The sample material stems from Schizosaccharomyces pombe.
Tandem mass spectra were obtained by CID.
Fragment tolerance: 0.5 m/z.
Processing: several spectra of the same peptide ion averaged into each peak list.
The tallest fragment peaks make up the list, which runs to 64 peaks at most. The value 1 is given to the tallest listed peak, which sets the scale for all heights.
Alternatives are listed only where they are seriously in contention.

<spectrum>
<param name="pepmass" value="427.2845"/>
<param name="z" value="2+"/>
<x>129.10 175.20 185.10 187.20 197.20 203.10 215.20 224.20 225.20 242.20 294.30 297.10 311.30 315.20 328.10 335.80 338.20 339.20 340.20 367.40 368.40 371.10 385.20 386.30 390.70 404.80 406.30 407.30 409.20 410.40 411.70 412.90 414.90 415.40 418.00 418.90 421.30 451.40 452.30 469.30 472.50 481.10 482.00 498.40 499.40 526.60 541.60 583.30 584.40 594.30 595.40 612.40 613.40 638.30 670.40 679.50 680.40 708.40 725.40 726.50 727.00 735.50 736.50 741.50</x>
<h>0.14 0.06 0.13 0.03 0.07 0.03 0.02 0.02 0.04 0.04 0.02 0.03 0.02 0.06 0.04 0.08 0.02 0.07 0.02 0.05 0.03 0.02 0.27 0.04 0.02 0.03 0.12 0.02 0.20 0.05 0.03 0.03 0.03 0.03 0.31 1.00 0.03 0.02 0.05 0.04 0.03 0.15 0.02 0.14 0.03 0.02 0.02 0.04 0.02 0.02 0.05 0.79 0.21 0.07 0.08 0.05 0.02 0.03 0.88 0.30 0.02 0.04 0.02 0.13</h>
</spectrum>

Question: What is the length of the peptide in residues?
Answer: The peptide is 7 residues long.

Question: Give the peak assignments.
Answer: y6 = 725.40, y5 = 612.40, p-H2O++ = 418.00, y6 13C = 726.50, y3 = 385.20, y5 13C = 613.40, y4 = 498.40, b3-NH3 = 339.20, y1 = 175.20, b6 = 679.50, b4-NH3 = 452.30, y5-NH3 = 595.40, y3 13C = 386.30, b2-NH3 = 225.20, b4 = 469.30, b2 = 242.20, y4 13C = 499.40, b6 13C = 680.40, b2-H2O = 224.20, b3-H2O = 338.20

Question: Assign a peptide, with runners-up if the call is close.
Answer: KLNLPLR, probability 0.99

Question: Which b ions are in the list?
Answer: b2, b4 and b6.

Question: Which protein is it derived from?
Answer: Respiratory supercomplex factor 2 homolog C1565.01 (rcf2, Q9P3B2), residues 214 to 220.

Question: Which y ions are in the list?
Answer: y1, y3, y4, y5 and y6.